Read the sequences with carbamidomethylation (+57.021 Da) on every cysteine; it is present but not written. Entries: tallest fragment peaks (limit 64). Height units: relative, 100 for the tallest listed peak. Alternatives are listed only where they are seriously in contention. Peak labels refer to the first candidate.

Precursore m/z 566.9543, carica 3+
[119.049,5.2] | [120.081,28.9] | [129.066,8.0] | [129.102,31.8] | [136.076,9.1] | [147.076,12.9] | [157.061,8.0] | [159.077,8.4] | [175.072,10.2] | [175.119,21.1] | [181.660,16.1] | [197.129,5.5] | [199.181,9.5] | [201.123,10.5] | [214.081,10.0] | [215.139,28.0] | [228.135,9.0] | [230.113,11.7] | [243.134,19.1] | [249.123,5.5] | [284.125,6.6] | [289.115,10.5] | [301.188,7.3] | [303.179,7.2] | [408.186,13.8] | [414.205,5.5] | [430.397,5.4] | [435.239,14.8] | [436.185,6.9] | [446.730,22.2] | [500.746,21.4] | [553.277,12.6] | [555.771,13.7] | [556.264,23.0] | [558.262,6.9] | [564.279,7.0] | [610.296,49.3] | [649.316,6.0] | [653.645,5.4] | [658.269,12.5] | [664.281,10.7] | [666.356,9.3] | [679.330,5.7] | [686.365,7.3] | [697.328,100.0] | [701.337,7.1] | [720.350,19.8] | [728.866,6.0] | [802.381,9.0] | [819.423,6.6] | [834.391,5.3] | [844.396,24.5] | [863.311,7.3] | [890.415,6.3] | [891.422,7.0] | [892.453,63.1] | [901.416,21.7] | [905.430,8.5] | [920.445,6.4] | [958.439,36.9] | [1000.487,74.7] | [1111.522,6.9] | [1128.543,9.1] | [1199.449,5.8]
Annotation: 1000.49 is y8 | 215.14 is a2 | 556.26 is y9-NH3²⁺ | 500.75 is y8²⁺ | 175.12 is y1 | 720.35 is y13-NH3²⁺ | 243.13 is b2 | 435.24 is y3 | 555.77 is y9-H2O²⁺ | 230.11 is int(TGA) | 1128.54 is y9 | 136.08 is Imm-Y | 228.14 is int(GAV) | 802.38 is y6 | 701.34 is y5 | 564.28 is y4 | 1111.52 is y9-NH3 | 728.87 is y13²⁺
Ranked matches: {"LETGAVQPTTHEPYR": 0.99}
Mods: none
Calculated mass: 1697.8373 Da
Intensity explained: 31%
Backbone bonds with an ion: 8 of 14
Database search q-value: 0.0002
Observed mass: 1697.841 Da

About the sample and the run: Sample from Mycobacterium tuberculosis H37Rv. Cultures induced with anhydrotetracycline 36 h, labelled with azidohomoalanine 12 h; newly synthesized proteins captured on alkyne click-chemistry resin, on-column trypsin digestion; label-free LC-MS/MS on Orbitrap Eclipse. The proteins had been digested by trypsin. These spectra were measured on Orbitrap Eclipse.